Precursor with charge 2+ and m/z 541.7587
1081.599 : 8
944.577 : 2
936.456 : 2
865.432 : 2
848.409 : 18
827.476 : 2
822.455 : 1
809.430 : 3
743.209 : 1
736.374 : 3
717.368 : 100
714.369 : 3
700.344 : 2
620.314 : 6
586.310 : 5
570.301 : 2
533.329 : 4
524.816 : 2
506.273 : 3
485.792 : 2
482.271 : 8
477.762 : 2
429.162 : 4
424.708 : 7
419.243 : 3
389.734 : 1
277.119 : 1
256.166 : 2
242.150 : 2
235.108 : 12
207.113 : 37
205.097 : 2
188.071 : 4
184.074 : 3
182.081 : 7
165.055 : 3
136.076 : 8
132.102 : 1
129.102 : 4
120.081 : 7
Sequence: SFMPNSPRF - 0.99
Elemental formula: C49H71N13O13S; Explained intensity: 67%; Bonds covered: 5 of 8; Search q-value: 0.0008; Protein match: Solute carrier family 2, facilitated glucose transporter member 6 (SLC2A6, Q9UGQ3); Species: Homo sapiens
Annotated peaks:
| m/z | ion |
|---|---|
| 419.243 | y3 |
| 506.273 | y4 |
| 620.314 | y5 |
| 717.368 | y6 |
| 848.409 | y7 |
| 424.708 | y7++ |
| 235.108 | b2 |
| 700.344 | y6-NH3 |
| 207.113 | a2 |
| 120.081 | immonium F |

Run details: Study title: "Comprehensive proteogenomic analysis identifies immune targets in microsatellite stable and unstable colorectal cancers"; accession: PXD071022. The sample analysed here came from Homo sapiens. Conditions of this sample: material: primary tumor tissue (colon); clinical group: colorectal adenocarcinoma; extract: HLA class I peptides (W6/32 immunoprecipitation). The spectra come from peptides that were not subjected to protease digestion. Instrument of acquisition: Orbitrap Ascend.